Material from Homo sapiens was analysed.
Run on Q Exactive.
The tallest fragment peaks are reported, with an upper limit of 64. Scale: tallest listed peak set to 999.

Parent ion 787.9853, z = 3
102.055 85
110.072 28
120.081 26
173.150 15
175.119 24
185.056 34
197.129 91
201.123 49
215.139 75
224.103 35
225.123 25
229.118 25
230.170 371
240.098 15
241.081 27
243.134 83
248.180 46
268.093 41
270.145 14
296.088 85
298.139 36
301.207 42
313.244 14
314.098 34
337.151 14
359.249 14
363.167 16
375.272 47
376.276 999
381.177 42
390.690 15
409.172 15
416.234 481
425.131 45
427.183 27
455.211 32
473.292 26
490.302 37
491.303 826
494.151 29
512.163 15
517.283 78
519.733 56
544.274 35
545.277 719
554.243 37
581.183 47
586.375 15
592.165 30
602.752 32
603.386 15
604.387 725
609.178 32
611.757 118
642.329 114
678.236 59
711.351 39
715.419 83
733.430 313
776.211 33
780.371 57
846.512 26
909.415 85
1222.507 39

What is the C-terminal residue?
K = lysine.

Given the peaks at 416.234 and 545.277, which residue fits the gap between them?
For a gap of 129.043, the match is glutamate (E), with residue mass 129.043.

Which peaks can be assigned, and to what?
376.276 y1, 491.303 y2, 604.387 y3, 733.430 y4, 846.512 y5, 301.207 b1, 416.234 b2, 545.277 b3, 642.329 b4, 359.249 y1-NH3, 473.292 y2-H2O, 586.375 y3-H2O, 715.419 y4-H2O, 711.351 b5-H3PO4, 517.283 a3, 201.123 internal DL-CO, 215.139 internal LE-CO, 225.123 internal LE-H2O, 229.118 internal DL, 243.134 internal LE, 102.055 imm(E), 230.170 intact tag

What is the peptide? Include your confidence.
(+229.16)-ADEPS(+79.97)S(+79.97)EES(+79.97)DLEIDK(+229.16), confident

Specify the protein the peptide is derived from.
Putative protein FAM10A4 (ST13P4, Q8IZP2), residues 67 to 81 (shared; other genes: 1).

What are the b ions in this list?
b1, b2, b3 and b4.